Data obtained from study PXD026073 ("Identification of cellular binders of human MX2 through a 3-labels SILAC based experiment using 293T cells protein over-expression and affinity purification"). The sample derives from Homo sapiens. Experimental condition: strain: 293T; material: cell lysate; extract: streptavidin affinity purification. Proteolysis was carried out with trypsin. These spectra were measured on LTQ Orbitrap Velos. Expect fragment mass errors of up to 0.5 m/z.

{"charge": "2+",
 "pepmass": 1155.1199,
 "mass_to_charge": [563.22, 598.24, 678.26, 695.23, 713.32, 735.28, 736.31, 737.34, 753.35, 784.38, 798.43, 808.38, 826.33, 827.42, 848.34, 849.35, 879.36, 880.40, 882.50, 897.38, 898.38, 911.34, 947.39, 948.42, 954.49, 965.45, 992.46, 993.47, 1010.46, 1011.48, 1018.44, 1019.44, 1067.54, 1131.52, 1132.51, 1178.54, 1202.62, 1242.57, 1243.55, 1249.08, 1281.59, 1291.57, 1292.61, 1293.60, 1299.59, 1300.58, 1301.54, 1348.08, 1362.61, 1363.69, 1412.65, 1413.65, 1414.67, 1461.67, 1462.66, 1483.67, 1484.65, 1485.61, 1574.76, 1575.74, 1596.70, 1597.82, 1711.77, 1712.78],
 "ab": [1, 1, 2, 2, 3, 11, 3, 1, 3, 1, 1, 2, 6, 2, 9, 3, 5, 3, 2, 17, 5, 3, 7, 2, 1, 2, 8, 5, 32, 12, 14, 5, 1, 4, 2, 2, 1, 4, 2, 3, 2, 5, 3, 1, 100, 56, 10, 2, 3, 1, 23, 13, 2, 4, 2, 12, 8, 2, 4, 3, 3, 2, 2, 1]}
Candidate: ALGVEQDLALPAIAVIGDQSSGK[Carbamidomethyl] [0.40] / ALGVEQDLALPAIAVIGD[Carbamidomethyl]QSSGK [0.25]
Observed mass: 2308.225 Da
Ions assigned for the first candidate:
563.22 y5
598.24 b6
678.26 y6
695.23 b7-18
713.32 b7
735.28 y7
736.31 y7 M+1
808.38 b8-18
826.33 b8
827.42 b8 M+1
848.34 y8
849.35 y8 M+1
879.36 b9-18
897.38 b9
898.38 b9 M+1
947.39 y9
948.42 y9 M+1
992.46 b10-18
1010.46 b10
1011.48 b10 M+1
1018.44 y10
1019.44 y10 M+1
1131.52 y11
1132.51 y11 M+1
1178.54 b12
1281.59 y13-18
1291.57 b13
1292.61 b13 M+1
1299.59 y13
1300.58 y13 M+1
1362.61 b14
1363.69 b14 M+1
1412.65 y14
1413.65 y14 M+1
1461.67 b15
1462.66 b15 M+1
1483.67 y15
1484.65 y15 M+1
1574.76 b16
1575.74 b16 M+1
1596.70 y16
1597.82 y16 M+1
1711.77 y17
1712.78 y17 M+1